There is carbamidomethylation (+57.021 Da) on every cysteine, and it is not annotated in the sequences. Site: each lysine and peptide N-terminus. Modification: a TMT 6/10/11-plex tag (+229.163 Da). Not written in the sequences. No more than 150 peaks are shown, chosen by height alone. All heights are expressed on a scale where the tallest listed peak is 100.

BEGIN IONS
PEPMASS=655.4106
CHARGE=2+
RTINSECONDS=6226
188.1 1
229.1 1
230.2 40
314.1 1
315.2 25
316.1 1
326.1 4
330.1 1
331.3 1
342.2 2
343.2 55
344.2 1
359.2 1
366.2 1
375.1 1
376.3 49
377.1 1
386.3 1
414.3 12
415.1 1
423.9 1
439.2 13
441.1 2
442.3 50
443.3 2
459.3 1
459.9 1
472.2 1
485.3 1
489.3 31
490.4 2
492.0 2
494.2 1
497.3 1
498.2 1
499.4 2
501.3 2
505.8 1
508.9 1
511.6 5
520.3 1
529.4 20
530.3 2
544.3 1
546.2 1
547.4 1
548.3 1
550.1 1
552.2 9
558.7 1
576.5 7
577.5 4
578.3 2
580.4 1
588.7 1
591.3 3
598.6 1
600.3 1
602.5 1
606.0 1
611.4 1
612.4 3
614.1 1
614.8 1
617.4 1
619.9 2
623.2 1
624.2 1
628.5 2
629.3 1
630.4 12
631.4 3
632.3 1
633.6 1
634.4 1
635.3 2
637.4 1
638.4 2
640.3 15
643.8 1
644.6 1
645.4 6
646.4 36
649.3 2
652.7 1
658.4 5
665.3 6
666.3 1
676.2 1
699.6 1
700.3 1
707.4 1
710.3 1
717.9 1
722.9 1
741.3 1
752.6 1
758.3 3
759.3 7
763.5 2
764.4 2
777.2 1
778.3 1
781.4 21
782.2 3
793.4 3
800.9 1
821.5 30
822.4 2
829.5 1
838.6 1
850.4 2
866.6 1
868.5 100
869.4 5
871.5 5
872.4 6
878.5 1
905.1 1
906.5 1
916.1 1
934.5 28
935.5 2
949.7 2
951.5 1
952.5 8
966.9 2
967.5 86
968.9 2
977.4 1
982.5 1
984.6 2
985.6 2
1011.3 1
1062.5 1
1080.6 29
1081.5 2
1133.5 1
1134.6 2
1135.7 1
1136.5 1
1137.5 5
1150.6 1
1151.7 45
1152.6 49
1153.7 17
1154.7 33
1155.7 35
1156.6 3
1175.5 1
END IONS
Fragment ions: 376.3 -> y1 +K | 489.3 -> y2 +L | 781.4 -> y4 +EY | 868.5 -> y5 +S | 967.5 -> y6 +V | 343.2 -> b1 +L | 442.3 -> b2 +V | 529.4 -> b3 +S | 658.4 -> b4 +E | 821.5 -> b5 +Y | 934.5 -> b6 +L | 764.4 -> y4-NH3 | 850.4 -> y5-H2O | 949.7 -> y6-H2O | 640.3 -> b4-H2O | 315.2 -> a1 | 414.3 -> a2 | 630.4 -> a4 | 793.4 -> a5 | 646.4 -> p-H2O++ | 377.1 -> y1 isotope | 443.3 -> b2 isotope | 490.4 -> y2 isotope | 530.3 -> b3 isotope | 822.4 -> b5 isotope | 869.4 -> y5 isotope | 935.5 -> b6 isotope
Peptide call: LVSEYLK
Assignment confidence: near certain
PTMs: only the fixed ones; Monoisotopic mass: 1308.8059 Da; Precursor error: +0.6 ppm; Intensity explained: 57%; Backbone bonds with an ion: 6 of 6; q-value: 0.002; Organism: Homo sapiens; Measured neutral mass: 1308.807 Da; Peptide ends: one end was not made by the enzyme; Order not shown by the fragments: none

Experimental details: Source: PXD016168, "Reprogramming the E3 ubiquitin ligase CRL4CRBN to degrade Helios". Sampled organism(s): Homo sapiens. Sample details: run type: fraction series; strain: Jurkat; material: cells; health: T-cell acute lymphoblastic leukemia cell line; time: 4 hours; tmt channels: vehicle (DMSO) x3, ALV1 1 µM, ALV2 1 µM; fraction: 4. Digested with trypsin. Acquisition: CID on Orbitrap Fusion Lumos. Low-resolution MS/MS; allow 0.5 m/z on fragment masses.